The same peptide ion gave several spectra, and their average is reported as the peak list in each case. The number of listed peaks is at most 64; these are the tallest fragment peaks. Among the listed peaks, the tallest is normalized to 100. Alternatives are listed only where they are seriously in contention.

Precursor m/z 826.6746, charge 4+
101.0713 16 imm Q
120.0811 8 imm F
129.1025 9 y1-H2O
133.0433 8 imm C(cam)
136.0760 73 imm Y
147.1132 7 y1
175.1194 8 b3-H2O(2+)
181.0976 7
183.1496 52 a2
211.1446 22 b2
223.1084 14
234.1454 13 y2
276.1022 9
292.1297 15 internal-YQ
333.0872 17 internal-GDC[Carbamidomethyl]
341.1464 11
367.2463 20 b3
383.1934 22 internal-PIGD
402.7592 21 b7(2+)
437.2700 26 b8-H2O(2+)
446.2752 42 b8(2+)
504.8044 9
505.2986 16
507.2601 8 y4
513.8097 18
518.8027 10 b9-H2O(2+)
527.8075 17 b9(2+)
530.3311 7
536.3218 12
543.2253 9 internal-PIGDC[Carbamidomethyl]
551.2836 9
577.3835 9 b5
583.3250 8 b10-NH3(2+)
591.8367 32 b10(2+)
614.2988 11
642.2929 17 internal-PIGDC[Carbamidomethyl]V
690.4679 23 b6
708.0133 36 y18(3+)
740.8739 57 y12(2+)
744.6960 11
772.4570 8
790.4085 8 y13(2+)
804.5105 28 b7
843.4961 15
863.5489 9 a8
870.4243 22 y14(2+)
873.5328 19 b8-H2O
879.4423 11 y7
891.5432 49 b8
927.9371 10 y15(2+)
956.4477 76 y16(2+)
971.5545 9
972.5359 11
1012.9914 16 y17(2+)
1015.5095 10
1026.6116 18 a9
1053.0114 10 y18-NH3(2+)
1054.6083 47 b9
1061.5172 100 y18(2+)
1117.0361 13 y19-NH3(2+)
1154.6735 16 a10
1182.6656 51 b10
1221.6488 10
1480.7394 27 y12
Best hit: PLRPLLNSYQPIGDC[Carbamidomethyl]VPNAYRPQFC[Carbamidomethyl]LSK [almost certain]
Mods: carbamidomethylation on C15 and carbamidomethylation on C25 | Monoisotopic mass: 3302.6693 Da | Bonds covered: 18 of 27 | From protein: Keratin-associated protein 26-1 (KRTAP26-1, Q6PEX3) | Taxon: Homo sapiens | Order not fixed by the main ion series: P1-L2, P4-L5, P17-R21, P22-F24, C25-L26

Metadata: Source organism: Homo sapiens. MS/MS fragmentation: HCD.